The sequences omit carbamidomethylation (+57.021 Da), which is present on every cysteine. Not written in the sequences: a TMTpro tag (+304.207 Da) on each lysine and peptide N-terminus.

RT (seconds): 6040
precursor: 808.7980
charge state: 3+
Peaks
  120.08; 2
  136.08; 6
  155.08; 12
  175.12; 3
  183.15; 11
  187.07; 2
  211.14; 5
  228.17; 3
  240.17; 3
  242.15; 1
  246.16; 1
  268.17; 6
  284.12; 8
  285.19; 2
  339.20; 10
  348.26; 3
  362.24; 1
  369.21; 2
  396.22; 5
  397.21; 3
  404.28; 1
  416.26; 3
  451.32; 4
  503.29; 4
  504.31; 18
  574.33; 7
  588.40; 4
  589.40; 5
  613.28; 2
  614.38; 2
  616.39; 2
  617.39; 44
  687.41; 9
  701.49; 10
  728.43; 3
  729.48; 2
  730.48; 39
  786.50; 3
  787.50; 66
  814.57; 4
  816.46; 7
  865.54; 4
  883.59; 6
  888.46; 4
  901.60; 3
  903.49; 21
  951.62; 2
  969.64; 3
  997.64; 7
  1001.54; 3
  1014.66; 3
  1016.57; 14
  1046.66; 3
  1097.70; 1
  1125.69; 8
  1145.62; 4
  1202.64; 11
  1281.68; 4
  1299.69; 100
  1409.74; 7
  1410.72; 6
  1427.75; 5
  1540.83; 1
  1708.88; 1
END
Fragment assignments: 175.12 is y1+ +R, 246.16 is y2+ +A, 416.26 is y4+ +GL, 503.29 is y5+ +S, 574.33 is y6+ +A, 687.41 is y7+ +L, 816.46 is y8+ +E, 903.49 is y9+ +S, 1016.57 is y10+ +L, 1145.62 is y11+ +E, 1202.64 is y12+ +G, 1299.69 is y13+ +P, 1427.75 is y14+ +Q, 1540.83 is y15+ +L, 362.24 is b1+ +G, 504.31 is b3+ +AA, 617.39 is b4+ +L, 730.48 is b5+ +L, 787.50 is b6+ +G, 997.64 is b8+ +PL, 1125.69 is b9+ +Q, 1281.68 is y13-H2O+, 1409.74 is y14-H2O+, 1410.72 is y14-NH3+, 589.40 is a4+, 969.64 is a8+, 1097.70 is a9+, 155.08 is internal GP, 183.15 is internal PL-CO, 187.07 is internal GE, 211.14 is internal PL, 242.15 is internal LQ, 268.17 is internal LGP, 284.12 is internal PGE, 339.20 is internal PLQ, 396.22 is internal GPLQ, 397.21 is internal PGEL, 613.28 is internal PGELSE
Suggested sequence: GAALLGPLQPGELSELASGLAR (0.99)
Modified residues: only the fixed ones | Theoretical neutral mass: 2423.3709 Da | Cleavages seen: 19 of 21 | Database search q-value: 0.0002 | From protein: LON peptidase N-terminal domain and ring finger 2 (Lonrf2, D3ZX48) | Position in protein: 81-102 | Precursor neutral mass: 2423.372 Da

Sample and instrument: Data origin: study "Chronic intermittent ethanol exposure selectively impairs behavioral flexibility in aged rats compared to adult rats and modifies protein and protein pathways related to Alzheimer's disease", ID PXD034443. Species: Rattus norvegicus. Sample details: material: hippocampus; time: aged (70 weeks old at start); tmt mix: ethanol gavage and water gavage rats; fraction: 10. The peptides come from proteins digested with trypsin. The instrument was Q Exactive HF.